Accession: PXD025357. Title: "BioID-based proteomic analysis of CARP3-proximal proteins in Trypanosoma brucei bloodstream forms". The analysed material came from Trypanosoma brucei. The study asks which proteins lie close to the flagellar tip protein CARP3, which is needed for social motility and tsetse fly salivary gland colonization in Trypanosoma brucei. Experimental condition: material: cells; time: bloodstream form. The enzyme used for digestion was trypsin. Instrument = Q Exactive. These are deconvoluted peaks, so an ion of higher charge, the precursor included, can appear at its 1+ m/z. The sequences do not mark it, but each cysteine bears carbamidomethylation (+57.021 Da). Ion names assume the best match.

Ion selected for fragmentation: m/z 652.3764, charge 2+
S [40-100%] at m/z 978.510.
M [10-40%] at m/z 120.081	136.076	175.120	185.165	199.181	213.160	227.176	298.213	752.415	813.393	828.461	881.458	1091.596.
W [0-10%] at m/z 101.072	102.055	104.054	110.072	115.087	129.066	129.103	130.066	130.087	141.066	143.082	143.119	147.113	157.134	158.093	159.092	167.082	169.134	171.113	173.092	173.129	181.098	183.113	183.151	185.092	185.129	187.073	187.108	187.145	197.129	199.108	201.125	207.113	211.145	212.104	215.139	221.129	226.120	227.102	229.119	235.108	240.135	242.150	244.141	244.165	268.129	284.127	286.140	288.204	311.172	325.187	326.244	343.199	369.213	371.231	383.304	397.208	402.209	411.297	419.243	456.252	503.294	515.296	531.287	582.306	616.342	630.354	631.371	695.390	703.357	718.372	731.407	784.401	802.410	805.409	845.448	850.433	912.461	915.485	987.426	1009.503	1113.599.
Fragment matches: 102.055 imm E, 104.054 imm M, 136.076 imm Y, 143.119 internal GI-CO, 158.093 y1-NH3, 171.113 internal GI, 175.120 y1, 183.151 internal LP-CO, 185.165 a2, 187.073 internal EG, 199.108 internal PE-CO, 199.181 internal IL-CO, 211.145 internal LP, 213.160 b2, 227.102 internal PE, 227.176 internal IL, 284.127 internal PEG, 288.204 y2, 326.244 b3, 397.208 internal LPEG, 419.243 y3, 582.306 y4, 695.390 y5, 752.415 y6, 881.458 y7, 978.510 y8, 1091.596 y9
Candidate sequences:
#1 VILPEGIYMLR 0.99
Modifications: none; Molecular formula: C61H102N14O15S; Precursor error: +1.0 ppm; Share of listed intensity explained: 55%; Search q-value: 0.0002; Precursor neutral mass: 1302.738 Da; Order not shown by the fragments: V1-I2